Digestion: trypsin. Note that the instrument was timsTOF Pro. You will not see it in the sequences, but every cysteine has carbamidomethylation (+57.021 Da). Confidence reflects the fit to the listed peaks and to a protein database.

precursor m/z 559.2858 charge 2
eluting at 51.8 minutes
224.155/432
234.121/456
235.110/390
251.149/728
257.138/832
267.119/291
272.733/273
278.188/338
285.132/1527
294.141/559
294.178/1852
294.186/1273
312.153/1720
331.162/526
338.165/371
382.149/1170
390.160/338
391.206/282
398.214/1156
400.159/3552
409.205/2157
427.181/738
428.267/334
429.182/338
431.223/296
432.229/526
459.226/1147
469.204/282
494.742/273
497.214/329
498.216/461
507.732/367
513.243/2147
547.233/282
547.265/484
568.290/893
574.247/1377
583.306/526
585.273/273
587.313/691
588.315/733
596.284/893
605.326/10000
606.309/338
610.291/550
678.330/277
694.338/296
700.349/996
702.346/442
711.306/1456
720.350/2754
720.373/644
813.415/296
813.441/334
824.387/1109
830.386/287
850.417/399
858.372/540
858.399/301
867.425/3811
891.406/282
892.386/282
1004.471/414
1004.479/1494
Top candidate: IHFDPVDFK (almost certain)
Modifications: none
Precursor neutral mass: 1116.557 Da
Stretches of unproven order: F8-K9
Peaks accounted for:
mz,ion
251.149,b2
257.138,int HF-CO
285.132,int HF
294.178,y2
312.153,int DPV
398.214,b3
400.159,int HFD
409.205,y3
427.181,int DPVD
497.214,int HFDP
513.243,b4
587.313,y5-H2O
605.326,y5
610.291,b5
702.346,y6-H2O
720.350,y6
824.387,b7
867.425,y7
1004.479,y8